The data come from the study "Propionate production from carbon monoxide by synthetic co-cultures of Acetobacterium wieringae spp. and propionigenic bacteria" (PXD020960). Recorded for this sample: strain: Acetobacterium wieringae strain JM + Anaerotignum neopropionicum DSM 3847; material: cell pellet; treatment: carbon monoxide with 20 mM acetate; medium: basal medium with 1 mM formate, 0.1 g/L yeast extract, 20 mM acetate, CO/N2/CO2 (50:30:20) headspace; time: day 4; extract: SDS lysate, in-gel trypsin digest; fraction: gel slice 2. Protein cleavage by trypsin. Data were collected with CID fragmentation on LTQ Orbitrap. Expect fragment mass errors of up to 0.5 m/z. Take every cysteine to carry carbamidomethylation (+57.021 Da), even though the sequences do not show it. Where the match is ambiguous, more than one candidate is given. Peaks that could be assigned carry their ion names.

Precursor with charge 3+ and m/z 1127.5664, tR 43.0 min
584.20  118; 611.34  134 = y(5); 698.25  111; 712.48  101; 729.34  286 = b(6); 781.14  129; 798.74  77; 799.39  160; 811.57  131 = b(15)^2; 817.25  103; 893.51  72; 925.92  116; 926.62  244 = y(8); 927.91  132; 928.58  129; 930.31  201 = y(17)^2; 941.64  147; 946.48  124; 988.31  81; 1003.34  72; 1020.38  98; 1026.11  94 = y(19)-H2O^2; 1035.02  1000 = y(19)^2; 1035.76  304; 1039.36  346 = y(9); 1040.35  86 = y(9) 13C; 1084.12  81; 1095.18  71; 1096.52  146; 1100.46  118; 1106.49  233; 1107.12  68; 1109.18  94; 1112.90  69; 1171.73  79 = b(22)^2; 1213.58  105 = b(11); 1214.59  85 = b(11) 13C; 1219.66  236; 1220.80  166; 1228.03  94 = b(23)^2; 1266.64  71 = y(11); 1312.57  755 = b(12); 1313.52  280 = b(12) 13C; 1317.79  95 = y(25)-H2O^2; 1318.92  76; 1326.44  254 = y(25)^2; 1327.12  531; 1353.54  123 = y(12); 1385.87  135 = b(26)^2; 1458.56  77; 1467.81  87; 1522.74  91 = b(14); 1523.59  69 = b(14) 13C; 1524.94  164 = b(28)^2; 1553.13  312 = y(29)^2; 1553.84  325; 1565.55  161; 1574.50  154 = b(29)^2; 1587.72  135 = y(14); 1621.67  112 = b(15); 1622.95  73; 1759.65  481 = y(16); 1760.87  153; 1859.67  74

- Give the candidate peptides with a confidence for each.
  FKPENIPDTGNVPLVGDM[Oxidation]SSNILSEVYDVSK, 0.90

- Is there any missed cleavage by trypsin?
  It has none.

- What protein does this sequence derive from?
  Phosphoserine aminotransferase (serC, A0A1F2PKG2, Acetobacterium wieringae), residues 158 to 188.

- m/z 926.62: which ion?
  mz=926.62; ion=y(8); description=the last 8 residues (SEVYDVSK), charge 1+